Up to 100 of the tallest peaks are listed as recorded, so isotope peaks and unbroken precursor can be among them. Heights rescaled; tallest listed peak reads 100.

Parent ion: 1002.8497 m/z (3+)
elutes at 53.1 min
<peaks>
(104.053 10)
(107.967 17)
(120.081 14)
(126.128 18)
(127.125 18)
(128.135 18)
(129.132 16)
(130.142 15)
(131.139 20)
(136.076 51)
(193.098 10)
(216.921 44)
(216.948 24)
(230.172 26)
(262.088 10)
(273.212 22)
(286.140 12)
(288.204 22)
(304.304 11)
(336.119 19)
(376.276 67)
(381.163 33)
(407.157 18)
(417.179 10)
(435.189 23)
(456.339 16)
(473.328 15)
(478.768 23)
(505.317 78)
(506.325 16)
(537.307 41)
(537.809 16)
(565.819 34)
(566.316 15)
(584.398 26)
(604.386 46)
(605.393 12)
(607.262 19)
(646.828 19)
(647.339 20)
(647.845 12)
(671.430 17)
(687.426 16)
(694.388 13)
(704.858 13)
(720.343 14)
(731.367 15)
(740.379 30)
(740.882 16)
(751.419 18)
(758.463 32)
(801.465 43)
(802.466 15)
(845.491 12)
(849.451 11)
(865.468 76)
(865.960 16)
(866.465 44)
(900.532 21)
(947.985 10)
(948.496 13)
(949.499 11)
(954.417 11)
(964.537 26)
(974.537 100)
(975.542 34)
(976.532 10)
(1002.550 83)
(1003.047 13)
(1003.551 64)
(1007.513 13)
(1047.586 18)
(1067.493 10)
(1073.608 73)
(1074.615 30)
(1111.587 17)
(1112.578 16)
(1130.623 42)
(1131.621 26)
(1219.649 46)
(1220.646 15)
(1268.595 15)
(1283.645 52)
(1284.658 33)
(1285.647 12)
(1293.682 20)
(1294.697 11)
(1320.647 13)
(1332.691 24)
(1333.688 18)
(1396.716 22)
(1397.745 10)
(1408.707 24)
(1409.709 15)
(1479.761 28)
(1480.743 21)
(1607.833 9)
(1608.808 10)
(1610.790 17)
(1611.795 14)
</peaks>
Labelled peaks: 376.28 = y1, 505.32 = y2, 604.39 = y3, 751.42 = y4, 865.47 = y5, 964.54 = y6, 1111.59 = y7, 1283.65 = y9, 1396.72 = y10, 456.34 = b2, 584.40 = b3, 671.43 = b4, 758.46 = b5, 845.49 = b6, 974.54 = b7, 1073.61 = b8, 1130.62 = b9, 1293.68 = b10, 1408.71 = b11, 1479.76 = b12, 1610.79 = b13, 687.43 = y4-CH4SO, 801.47 = y5-CH4SO, 900.53 = y6-CH4SO, 1219.65 = y9-CH4SO, 286.14 = EVG internal, 336.12 = GYD internal, 407.16 = GYDA internal, 417.18 = MLGD internal, 435.19 = VGYD internal, 104.05 = M immonium, 120.08 = F immonium, 136.08 = Y immonium, 230.17 = intact tag, 126.13 = reporter, 127.13 = reporter, 128.14 = reporter, 129.13 = reporter, 130.14 = reporter, 131.14 = reporter, 506.33 = y2 isotope, 605.39 = y3 isotope, 802.47 = y5-CH4SO isotope, 866.47 = y5 isotope, 975.54 = b7 isotope, 1074.62 = b8 isotope, 1131.62 = b9 isotope, 1220.65 = y9-CH4SO isotope, 1284.66 = y9 isotope, 1294.70 = b10 isotope, 1409.71 = b11 isotope, 1611.80 = b13 isotope
Match: [TMT6plex]-ILQSSSEVGYDAMLGDFVNM[Oxidation]VEK[TMT6plex] (prob. 99%)
Modified residues: a TMT 6/10/11-plex tag on the N-terminus, oxidation on M20 and a TMT 6/10/11-plex tag on K23
Calculated mass: 3005.5132 Da
Cleavages seen: 20 of 22
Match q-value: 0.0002
Measured neutral mass: 3005.527 Da
Residues the ladder does not order: I1-L2, G15-D16

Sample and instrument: The biological source of the sample is Rattus norvegicus. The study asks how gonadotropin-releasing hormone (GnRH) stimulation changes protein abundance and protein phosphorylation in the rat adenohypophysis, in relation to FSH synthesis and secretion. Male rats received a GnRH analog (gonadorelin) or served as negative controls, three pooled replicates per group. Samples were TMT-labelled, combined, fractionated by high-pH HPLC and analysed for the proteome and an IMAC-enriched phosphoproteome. The sample: material: adenohypophysis; multiplexed conditions: negative control and GnRH (gonadorelin) treated. The proteins had been digested by trypsin. How were the spectra acquired? On Q Exactive HF, using HCD.